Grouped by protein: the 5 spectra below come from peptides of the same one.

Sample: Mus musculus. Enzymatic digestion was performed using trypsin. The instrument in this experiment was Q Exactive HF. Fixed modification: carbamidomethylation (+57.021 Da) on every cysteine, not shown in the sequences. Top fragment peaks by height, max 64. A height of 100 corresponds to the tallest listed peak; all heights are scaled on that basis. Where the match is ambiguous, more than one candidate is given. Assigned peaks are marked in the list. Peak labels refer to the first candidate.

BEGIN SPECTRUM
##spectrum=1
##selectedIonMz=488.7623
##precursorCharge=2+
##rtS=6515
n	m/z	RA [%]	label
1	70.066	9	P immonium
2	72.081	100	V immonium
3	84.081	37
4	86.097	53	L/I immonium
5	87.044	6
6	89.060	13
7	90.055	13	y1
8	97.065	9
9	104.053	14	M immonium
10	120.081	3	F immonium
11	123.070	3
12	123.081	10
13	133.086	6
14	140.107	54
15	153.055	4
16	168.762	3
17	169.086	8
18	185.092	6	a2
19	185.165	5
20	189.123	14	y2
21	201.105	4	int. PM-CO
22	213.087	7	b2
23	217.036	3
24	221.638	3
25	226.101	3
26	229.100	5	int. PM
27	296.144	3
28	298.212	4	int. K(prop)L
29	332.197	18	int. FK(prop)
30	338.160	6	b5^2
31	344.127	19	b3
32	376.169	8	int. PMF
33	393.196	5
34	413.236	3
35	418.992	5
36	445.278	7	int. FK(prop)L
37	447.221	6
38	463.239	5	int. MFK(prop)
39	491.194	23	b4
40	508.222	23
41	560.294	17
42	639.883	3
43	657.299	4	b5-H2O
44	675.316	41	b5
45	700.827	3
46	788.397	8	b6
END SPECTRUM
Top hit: DPMFK(prop)LVA
Conf.: highly likely

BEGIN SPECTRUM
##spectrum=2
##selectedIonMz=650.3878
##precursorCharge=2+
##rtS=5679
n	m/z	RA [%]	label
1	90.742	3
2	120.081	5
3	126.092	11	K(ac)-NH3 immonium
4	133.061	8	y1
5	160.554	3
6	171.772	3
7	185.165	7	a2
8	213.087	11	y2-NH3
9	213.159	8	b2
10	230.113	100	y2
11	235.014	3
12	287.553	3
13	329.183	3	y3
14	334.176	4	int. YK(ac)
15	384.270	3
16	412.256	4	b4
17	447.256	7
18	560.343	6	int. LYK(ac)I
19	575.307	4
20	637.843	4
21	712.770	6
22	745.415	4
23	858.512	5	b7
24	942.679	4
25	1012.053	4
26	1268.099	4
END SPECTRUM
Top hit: LVAQLYK(ac)IVPN
Conf.: almost certain

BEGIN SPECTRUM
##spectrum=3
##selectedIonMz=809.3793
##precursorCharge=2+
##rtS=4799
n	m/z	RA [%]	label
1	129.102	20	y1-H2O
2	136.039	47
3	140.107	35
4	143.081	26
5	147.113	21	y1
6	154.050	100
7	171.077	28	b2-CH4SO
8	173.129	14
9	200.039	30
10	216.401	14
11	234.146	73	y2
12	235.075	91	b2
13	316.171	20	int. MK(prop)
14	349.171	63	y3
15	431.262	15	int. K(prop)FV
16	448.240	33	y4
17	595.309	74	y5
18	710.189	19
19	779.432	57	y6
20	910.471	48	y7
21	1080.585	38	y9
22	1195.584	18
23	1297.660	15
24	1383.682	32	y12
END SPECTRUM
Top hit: SM(ox)STDGLMK(prop)FVDSK
Conf.: highly likely

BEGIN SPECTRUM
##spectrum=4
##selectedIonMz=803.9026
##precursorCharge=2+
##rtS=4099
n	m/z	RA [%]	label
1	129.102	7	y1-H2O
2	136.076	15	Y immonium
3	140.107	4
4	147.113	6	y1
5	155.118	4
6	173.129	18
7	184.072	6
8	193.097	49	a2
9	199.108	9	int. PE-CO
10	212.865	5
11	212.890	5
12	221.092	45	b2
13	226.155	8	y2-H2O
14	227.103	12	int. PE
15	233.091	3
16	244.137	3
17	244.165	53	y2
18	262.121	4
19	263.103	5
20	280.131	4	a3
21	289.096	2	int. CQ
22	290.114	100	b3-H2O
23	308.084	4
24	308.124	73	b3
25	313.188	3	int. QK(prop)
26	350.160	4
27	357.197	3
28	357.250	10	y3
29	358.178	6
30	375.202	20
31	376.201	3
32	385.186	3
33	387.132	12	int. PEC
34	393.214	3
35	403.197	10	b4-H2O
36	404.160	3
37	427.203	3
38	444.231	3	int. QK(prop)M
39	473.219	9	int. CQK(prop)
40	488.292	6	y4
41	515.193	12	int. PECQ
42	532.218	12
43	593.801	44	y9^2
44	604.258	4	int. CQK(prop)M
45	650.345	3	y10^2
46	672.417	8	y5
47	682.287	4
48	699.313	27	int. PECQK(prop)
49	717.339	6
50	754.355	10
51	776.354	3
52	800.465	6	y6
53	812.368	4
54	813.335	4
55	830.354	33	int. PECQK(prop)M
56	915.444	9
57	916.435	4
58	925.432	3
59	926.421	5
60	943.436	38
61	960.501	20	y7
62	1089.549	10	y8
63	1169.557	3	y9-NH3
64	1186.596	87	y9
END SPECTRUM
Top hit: GYSIPECQK(prop)MLPK
Conf.: highly likely

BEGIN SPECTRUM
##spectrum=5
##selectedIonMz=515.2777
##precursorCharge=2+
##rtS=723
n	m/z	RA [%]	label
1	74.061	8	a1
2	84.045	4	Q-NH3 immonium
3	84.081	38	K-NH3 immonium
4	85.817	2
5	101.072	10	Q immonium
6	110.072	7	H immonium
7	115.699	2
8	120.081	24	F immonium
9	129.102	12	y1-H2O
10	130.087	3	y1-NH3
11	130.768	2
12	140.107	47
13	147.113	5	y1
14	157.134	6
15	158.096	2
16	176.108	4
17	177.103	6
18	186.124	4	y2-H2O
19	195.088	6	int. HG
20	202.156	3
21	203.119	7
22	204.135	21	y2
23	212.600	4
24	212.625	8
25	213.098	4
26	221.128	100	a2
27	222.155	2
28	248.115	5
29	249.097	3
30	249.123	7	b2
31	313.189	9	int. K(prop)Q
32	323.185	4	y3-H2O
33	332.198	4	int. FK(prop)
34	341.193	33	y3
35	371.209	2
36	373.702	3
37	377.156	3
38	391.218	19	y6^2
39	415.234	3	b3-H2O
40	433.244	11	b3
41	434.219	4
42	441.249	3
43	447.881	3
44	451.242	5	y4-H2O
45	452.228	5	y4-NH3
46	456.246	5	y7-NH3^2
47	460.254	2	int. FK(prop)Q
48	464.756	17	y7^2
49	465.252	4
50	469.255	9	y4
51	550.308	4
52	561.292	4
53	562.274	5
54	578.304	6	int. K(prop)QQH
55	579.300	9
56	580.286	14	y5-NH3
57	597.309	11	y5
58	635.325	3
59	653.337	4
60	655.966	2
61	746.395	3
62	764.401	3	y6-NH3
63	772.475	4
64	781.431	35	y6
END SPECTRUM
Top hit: TFK(prop)QQHGK
Conf.: highly likely

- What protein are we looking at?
  Citrate synthase, mitochondrial (Cs, Q9CZU6).

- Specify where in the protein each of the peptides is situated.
  TFKQQHGK (50-57), GYSIPECQKMLPK (95-107), DPMFKLVA (371-378), LVAQLYKIVPN (376-386), SMSTDGLMKFVDSK (451-464).

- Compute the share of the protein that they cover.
  51 out of 464 residues (11%).